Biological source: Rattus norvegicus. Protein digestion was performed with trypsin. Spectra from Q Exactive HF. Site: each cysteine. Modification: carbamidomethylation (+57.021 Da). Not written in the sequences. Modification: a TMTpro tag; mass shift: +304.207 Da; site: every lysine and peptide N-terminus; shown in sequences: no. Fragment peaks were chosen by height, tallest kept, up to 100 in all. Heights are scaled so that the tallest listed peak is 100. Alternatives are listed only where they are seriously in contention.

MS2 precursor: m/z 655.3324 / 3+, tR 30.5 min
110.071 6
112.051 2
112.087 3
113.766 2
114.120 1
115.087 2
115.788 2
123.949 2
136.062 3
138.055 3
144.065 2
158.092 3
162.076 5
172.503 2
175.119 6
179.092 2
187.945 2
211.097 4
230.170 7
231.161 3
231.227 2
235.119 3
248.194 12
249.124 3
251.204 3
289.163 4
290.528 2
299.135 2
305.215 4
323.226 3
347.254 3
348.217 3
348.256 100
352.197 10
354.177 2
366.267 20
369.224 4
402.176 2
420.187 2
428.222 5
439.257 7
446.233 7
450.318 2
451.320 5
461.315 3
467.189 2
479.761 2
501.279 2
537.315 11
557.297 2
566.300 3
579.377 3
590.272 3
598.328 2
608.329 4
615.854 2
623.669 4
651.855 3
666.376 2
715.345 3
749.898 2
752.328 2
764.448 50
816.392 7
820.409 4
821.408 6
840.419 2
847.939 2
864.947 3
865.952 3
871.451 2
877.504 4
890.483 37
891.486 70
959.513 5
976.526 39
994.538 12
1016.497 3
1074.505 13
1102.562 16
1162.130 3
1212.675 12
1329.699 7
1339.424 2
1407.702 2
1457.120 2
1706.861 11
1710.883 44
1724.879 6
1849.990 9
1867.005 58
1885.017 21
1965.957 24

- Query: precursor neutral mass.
  M = (m/z − 1.00728) × 3 = 1962.975 Da.

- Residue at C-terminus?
  Residue: arginine (R).

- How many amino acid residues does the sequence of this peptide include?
  15 residues in total.

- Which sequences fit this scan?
  RPHS[Phospho]PDPGAQPAPPR [99%]

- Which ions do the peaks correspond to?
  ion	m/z
y1	175.119
y3	369.224
y5	537.315
y9	890.483
y11	1102.562
b1	461.315
b1^2+	231.161
b3^2+	348.217
b6	1074.505
y1-17	158.092
y3-17	352.197
b4-98	764.448
b6-98	976.526
b10-98	1329.699
int. PGAQ	354.177
imm. H	110.071
imm. R-17	112.087
whole tag	305.215